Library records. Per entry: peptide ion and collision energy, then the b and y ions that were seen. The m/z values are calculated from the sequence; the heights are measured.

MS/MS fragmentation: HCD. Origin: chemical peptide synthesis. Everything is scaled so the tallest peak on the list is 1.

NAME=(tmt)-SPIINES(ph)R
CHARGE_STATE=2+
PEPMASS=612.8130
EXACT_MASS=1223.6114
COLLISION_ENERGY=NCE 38
ProductMz|Abund|assignment
175.12|0.520|y1
317.20|1.000|b1
527.34|0.870|b3
640.42|0.440|b4
754.47|0.230|b5
883.51|0.050|b6
END

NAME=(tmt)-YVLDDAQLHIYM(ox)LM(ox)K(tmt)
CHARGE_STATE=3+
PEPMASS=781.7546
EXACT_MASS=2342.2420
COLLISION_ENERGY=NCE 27
ProductMz|Abund|assignment
376.28|0.095|y1
393.23|0.048|b1
523.31|0.095|y2
598.82|0.190|y7 2+
636.40|0.095|y3
642.84|1.000|b9 2+
699.38|0.619|b10 2+
720.41|0.143|b4
754.91|0.143|y10 2+
780.92|0.238|b11 2+
783.43|0.095|y4
812.43|0.048|y11 2+
835.44|0.143|b5
854.43|0.095|b12 2+
910.98|0.048|b13 2+
946.49|0.190|y5
1034.54|0.095|b7
1059.58|0.048|y6
1147.62|0.143|b8
END

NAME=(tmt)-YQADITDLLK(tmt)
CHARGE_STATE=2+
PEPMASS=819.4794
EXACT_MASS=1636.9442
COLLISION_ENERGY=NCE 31
ProductMz|Abund|assignment
376.28|0.630|y1
393.23|0.440|b1
489.36|0.230|y2
521.29|0.360|b2
592.33|0.210|b3
602.44|1.000|y3
707.36|0.950|b4
717.47|0.190|y4
818.52|0.390|y5
820.44|0.330|b5
921.49|0.110|b6
931.60|0.620|y6
1036.51|0.840|b7
1046.63|0.210|y7
1117.67|0.260|y8
1149.60|0.230|b8
1245.73|0.260|y9
1262.68|0.260|b9
END

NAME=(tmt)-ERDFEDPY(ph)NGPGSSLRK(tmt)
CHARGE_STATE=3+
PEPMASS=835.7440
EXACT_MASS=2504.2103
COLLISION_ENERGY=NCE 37
ProductMz|Abund|assignment
266.69|0.020|y2 2+
315.67|0.050|b3 2+
323.23|0.030|y3 2+
359.21|0.050|b1
366.75|0.050|y4 2+
376.28|0.140|y1
389.21|0.010|b4 2+
410.27|0.050|y5 2+
438.78|0.020|y6 2+
453.73|0.060|b5 2+
487.30|0.170|y7 2+
511.24|0.730|b6 2+
515.31|0.070|b2
515.81|0.130|y8 2+
559.77|0.020|b7 2+
572.84|0.080|y9 2+
630.34|0.110|b3
645.46|0.010|y3
681.28|0.010|b8 2+
732.49|0.010|y4
738.31|0.030|b9 2+
742.88|1.000|y11 2+
766.82|0.020|b10 2+
777.41|0.030|b4
800.39|0.030|y12 2+
819.52|0.020|y5
876.55|0.010|y6
906.45|0.090|b5
938.45|0.030|y14 2+
973.60|0.030|y7
1021.48|0.720|b6
1030.62|0.030|y8
1065.48|0.010|b16 2+
1144.66|0.030|y9
1484.75|0.040|y11
END

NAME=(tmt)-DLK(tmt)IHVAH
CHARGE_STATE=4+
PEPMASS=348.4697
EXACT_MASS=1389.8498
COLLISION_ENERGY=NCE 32
ProductMz|Abund|assignment
156.08|0.360|y1
227.11|0.240|y2
232.12|0.120|y4 2+
288.67|0.010|y5 2+
326.18|0.130|y3
345.20|0.390|b1
349.56|0.020|y7 3+
355.90|0.010|b5 3+
408.27|1.000|b3 2+
458.28|0.110|b2
463.24|0.090|y4
464.82|0.340|b4 2+
533.34|0.060|b5 2+
576.33|0.010|y5
END

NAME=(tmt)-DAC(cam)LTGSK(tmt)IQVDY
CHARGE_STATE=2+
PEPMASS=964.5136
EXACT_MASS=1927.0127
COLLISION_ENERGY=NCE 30
ProductMz|Abund|assignment
297.11|0.010|y2
345.20|0.200|b1
416.23|0.090|b2
524.24|0.010|y4
576.26|0.110|b3
646.36|0.230|b8 2+
689.35|0.090|b4
702.90|0.300|b9 2+
766.93|0.570|b10 2+
790.40|0.090|b5
816.46|0.380|b11 2+
847.42|0.030|b6
873.98|1.000|b12 2+
934.45|0.040|b7
994.58|0.020|y6
1081.61|0.020|y7
1138.63|0.060|y8
1239.68|0.060|y9
1291.71|0.020|b8
1352.76|0.030|y10
1404.79|0.020|b9
1512.79|0.030|y11
1583.83|0.030|y12
END